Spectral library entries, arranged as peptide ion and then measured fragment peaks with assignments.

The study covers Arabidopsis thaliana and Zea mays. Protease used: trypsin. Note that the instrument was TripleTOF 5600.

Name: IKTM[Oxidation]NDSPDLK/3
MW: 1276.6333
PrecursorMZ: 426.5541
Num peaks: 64
129.104 31 y1-18
129.115 8
130.089 8 y1-17
147.114 12 y1
152.058 8
197.172 6
213.094 15
214.072 7
236.640 8 y4(2+)
242.188 18 b2
249.096 15 internal-TM[Oxidation]
260.202 100 y2
300.118 8 internal-DSP
312.180 10
326.177 8 internal-PDL
375.234 15 y3
381.186 8
389.703 8
394.696 7 y7(2+)
420.875 12 precursor-17(3+)
472.282 74 y4
472.299 26
478.171 15 internal-TM[Oxidation]ND
490.273 6 b4
518.742 23 y9(2+)
523.295 7
542.258 9
543.230 7
559.307 49 y5
559.323 44
559.350 8
565.188 7
582.778 44 y10(2+)
582.808 31
583.294 29
589.249 7
604.318 10 b5
605.330 10
606.253 24
656.350 8 y6-18
674.339 20 y6
675.367 7
676.261 8
693.289 11
701.340 9 b6-18
719.346 23 b6
719.352 21
771.360 7 y7-17
777.271 9
788.388 23 y7
806.367 19 b7
806.405 13
841.375 11
852.428 15
905.350 9
905.382 19
972.498 8
1018.434 7 b9
1018.472 21
1036.496 6 y9
1100.559 19 y10-64
1146.537 31 y10-18
1277.625 41
1277.669 54 precursor
Assignment confidence: near certain

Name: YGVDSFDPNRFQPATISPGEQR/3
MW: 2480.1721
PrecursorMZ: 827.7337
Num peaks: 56
120.081 15 imm(F)
136.078 20 imm(Y)
175.124 20 y1
221.089 50 b2
221.105 41
226.133 16
270.156 40
284.142 16
303.183 45 y2
309.156 15
411.208 15
435.186 15 b4
435.244 20 y8-18(2+)
445.205 20
452.249 15
489.235 15 y4
546.254 20
555.299 16
573.298 46
573.337 24
586.277 21 y5
586.329 40
643.346 61
644.365 13
672.385 24
673.329 66 y6
674.310 24
743.898 16 y13(2+)
771.457 20
786.411 40 y7
839.399 15 b15-18(2+)
840.407 16 y15-18(2+)
849.450 100 y15(2+)
849.916 31
887.447 86 y8
887.494 24
958.515 26 y9
1007.448 17
1024.019 41 y18(2+)
1024.542 27
1055.557 45 y10
1055.602 35
1056.512 30
1056.580 24
1057.543 33
1081.534 35 y19(2+)
1085.623 16
1107.527 26
1112.590 26
1151.479 15 b10
1262.724 25
1395.635 11
1396.746 16
1398.647 15 a12
1426.615 36 b12
1698.943 66
Assignment confidence: near certain